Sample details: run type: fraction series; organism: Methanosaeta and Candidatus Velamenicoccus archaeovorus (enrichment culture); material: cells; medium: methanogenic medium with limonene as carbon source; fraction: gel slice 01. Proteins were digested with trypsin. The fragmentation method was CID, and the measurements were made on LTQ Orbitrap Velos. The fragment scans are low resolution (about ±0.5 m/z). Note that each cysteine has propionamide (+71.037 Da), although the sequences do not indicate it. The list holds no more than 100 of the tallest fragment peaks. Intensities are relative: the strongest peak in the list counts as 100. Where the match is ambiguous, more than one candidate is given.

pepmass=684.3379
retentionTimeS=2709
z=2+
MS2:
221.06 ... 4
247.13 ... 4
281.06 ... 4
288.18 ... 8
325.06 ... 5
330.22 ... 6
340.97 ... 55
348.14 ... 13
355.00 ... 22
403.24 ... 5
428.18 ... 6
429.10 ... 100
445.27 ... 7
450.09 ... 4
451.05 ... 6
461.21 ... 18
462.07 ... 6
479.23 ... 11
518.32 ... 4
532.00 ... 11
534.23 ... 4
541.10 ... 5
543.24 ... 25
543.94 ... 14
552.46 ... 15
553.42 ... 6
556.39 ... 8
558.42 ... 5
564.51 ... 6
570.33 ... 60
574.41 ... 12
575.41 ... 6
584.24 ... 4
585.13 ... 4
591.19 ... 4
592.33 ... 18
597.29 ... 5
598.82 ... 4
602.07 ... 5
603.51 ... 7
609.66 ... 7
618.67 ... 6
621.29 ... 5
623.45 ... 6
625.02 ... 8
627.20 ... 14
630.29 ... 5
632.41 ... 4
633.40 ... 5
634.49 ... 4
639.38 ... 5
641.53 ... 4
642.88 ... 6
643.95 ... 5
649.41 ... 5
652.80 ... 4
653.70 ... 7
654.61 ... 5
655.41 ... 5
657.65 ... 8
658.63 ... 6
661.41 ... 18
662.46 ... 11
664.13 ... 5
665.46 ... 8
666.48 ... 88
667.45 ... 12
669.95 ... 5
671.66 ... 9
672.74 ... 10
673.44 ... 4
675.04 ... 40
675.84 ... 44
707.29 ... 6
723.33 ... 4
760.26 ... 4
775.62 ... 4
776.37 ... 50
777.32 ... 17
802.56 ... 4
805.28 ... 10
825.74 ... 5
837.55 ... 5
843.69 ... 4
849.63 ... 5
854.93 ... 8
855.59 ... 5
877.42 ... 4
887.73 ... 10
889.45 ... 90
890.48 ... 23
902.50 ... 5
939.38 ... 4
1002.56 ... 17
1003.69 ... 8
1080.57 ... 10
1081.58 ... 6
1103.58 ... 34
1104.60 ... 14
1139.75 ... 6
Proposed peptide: YTTIIDEEDIR
Posterior probability: 99%
Elemental formula: C59H94N14O23
Monoisotopic mass: 1366.6616 Da
Matched intensity: 36%
Bond coverage: 7 of 10
Stretches of unproven order: Y1-T2, I10-R11
What each peak is: y2+ (288.18), y3+ (403.24), y5+ (661.41), y6+ (776.37), y7+ (889.45), y8+ (1002.56), y9+ (1103.58), y9++ (552.46), b4+ (479.23), b5+ (592.33), b6+ (707.29), b9+ (1080.57), b2-H2O+ (247.13), b3-H2O+ (348.14), b4-H2O+ (461.21), b5-H2O+ (574.41), p-H2O++ (675.04), b4-H2O+ 13C (462.07), b5-H2O+ 13C (575.41), y6+ 13C (777.32), y7+ 13C (890.48), y8+ 13C (1003.69), b9+ 13C (1081.58), y9+ 13C (1104.60)